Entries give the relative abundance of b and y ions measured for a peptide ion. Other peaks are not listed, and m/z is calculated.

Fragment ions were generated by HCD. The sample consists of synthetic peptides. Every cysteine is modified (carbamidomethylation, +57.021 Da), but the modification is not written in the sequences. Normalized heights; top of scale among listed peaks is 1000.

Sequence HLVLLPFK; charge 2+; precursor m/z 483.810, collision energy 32
147.113/630 = y1
251.150/680 = b2
294.181/210 = y2
337.223/20 = b6^2+
350.219/180 = b3
391.234/1000 = y3
463.303/330 = b4
504.318/130 = y4
576.387/580 = b5
617.402/110 = y5
716.471/370 = y6
820.508/30 = b7
829.555/170 = y7

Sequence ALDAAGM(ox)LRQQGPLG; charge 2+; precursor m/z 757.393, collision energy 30
185.128/430 = b2
189.123/50 = y2
286.176/620 = y3
300.155/1000 = b3
343.198/640 = y4
371.193/440 = b4
442.230/190 = b5
471.256/100 = y5
499.251/90 = b6
572.301/60 = y11^2+
586.298/30 = b11^2+
599.315/80 = y6
607.819/30 = y12^2+
614.809/180 = b12^2+
646.286/120 = b7
663.335/90 = b13^2+
755.416/490 = y7
759.371/40 = b8
868.500/390 = y8
915.472/160 = b9
1015.535/210 = y9
1043.530/180 = b10
1072.557/940 = y10
1143.594/560 = y11
1171.589/420 = b11
1214.631/190 = y12
1228.610/510 = b12
1329.658/260 = y13

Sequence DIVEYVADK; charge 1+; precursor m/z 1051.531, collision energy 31
147.113/60 = y1
229.118/520 = b2
262.140/170 = y2
328.187/470 = b3
333.177/400 = y3
432.245/400 = y4
457.229/1000 = b4
595.309/370 = y5
620.293/530 = b5
719.361/200 = b6
724.351/190 = y6
790.398/60 = b7
823.420/100 = y7
936.504/60 = y8